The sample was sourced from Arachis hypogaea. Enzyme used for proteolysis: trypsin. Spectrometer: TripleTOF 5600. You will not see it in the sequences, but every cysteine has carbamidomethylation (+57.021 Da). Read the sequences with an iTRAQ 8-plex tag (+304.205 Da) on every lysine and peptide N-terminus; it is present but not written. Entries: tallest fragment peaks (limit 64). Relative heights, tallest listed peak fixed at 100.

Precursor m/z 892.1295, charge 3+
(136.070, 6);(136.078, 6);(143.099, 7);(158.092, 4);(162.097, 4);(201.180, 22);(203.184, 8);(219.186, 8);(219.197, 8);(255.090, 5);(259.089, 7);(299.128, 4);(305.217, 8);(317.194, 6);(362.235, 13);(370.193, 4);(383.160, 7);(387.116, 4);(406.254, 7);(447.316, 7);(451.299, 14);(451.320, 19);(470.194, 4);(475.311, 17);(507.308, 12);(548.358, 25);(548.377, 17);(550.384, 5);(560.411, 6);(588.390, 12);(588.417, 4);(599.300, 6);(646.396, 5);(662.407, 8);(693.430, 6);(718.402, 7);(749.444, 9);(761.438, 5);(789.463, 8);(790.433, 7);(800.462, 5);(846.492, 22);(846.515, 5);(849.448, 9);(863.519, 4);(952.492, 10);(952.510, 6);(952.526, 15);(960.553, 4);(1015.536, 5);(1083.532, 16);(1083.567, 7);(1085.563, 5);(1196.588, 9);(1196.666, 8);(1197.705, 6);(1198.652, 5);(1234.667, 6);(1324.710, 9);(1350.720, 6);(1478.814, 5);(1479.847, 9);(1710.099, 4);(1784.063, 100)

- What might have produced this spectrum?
  TTPNAYMLQQFDNPSNPK
Estimated confidence: confident

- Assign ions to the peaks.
  451.320 is y1; 548.377 is y2; 662.407 is y3; 749.444 is y4; 846.492 is y5; 960.553 is y6; 1350.720 is y9; 406.254 is b1; 507.308 is b2; 718.402 is b4; 952.510 is b6; 1083.532 is b7; 1324.710 is b9; 136.078 is Imm-Y

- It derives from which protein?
  Cysteine synthase (Ahy_A03g011429, A0A445DQT8), residues 224 to 241; the same sequence is also encoded elsewhere (other genes: 1).

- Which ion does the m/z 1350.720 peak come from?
  The peak at m/z 1350.720 comes from y9, that is, the last 9 residues (QFDNPSNPK), charge 1+.

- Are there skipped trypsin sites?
  Zero.

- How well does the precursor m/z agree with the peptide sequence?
  The computed m/z is 892.1300; the error is therefore -0.6 ppm.